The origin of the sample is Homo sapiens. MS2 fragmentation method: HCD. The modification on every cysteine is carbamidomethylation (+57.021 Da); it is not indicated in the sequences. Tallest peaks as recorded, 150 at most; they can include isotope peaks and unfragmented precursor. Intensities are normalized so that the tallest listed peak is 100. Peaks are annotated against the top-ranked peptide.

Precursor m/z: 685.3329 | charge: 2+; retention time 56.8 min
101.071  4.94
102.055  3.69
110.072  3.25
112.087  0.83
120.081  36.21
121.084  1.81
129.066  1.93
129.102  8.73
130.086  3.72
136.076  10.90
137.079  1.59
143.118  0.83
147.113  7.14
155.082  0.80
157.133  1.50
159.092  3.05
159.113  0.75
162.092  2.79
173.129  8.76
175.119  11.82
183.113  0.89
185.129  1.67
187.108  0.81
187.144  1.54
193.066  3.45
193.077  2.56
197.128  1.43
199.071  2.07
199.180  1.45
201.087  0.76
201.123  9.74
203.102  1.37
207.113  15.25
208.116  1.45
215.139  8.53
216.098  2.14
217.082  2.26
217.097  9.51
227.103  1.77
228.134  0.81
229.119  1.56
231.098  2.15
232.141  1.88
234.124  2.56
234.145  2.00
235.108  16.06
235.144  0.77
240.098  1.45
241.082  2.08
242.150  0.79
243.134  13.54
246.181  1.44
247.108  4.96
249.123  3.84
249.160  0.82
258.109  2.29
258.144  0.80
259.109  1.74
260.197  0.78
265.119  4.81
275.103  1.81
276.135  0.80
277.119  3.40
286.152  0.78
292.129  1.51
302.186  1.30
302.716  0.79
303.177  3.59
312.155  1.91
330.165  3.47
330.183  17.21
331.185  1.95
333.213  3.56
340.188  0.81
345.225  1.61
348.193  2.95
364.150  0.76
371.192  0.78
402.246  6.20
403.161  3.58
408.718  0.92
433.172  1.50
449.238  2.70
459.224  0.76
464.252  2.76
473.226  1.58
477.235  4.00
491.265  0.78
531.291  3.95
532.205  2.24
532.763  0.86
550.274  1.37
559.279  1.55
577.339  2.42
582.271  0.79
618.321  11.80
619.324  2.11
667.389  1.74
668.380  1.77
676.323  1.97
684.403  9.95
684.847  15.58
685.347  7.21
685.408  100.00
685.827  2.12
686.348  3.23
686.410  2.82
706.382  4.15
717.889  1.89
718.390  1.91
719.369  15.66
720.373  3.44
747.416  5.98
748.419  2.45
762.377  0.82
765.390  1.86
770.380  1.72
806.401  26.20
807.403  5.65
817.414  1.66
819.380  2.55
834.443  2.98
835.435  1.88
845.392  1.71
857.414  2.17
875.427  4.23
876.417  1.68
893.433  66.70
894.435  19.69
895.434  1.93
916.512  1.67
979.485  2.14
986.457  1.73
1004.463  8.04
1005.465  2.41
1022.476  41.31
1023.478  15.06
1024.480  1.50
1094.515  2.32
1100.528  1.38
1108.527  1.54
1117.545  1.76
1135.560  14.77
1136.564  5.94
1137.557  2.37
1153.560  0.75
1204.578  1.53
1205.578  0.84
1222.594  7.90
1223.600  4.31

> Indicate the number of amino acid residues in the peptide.
Its length is 12 residues.

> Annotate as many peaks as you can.
Imm-Q (101.071), Imm-E (102.055), Imm-R-NH3 (112.087), Imm-F (120.081), Imm-F M+1 (121.084), internal SL-CO (173.129), y1+ (175.119), internal SL-H2O (183.113), internal ES-H2O (199.071), internal SL (201.123), a2+ (207.113), a2+ M+1 (208.116), internal LE-CO (215.139), internal ES (217.082), b2-H2O+ (217.097), internal VQ (228.134), internal EV (229.119), b2+ (235.108), internal LE (243.134), y2-NH3+ (286.152), y2+ (303.177), internal SLE-H2O (312.155), internal SLE (330.165), b3-H2O+ (330.183), b3-H2O+ M+1 (331.185), b3+ (348.193), y3+ (402.246), a4+ (449.238), b4-H2O+ (459.224), b4+ (477.235), y4+ (531.291), y10-H2O++ (559.279), y5+ (618.321), y5+ M+1 (619.324), precursor-H2O++ (676.323), y6+ (719.369), y6+ M+1 (720.373), y7+ (806.401), y7+ M+1 (807.403), y8-H2O+ (875.427), y8+ (893.433), y8+ M+1 (894.435), y8+ M+2 (895.434), y9-H2O+ (1004.463), y9-H2O+ M+1 (1005.465), y9+ (1022.476), y9+ M+1 (1023.478), y9+ M+2 (1024.480), y10-H2O+ (1117.545), y10+ (1135.560), y10+ M+1 (1136.564), y11-H2O+ (1204.578), y11-H2O+ M+1 (1205.578), y11+ (1222.594), y11+ M+1 (1223.600)

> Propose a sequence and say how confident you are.
* FSLESSTSEVQR (99%)